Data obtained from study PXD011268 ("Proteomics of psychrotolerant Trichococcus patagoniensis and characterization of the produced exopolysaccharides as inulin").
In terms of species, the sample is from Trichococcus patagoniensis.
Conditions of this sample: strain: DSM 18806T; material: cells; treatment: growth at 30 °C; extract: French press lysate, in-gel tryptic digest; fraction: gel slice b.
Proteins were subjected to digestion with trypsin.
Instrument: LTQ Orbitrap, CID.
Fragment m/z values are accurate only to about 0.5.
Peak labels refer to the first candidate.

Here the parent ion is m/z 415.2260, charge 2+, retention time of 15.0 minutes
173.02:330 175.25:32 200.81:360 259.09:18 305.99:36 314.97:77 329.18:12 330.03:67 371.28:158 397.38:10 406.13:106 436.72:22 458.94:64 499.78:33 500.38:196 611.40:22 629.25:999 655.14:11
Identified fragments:
y1: 175.25
y3: 371.28
y4: 500.38
y5: 629.25
y5^2: 314.97
b2: 200.81
b3: 330.03
b4: 458.94
b6: 655.14
y5-H2O: 611.40
y5-H2O^2: 305.99
a2: 173.02
p-H2O^2: 406.13
Assignment: SLEEPVR [0.98]
Elemental formula: C35H60N10O13 | Monoisotopic mass: 828.4341 Da | Precursor mass error: +4.0 ppm | Explained intensity: 96%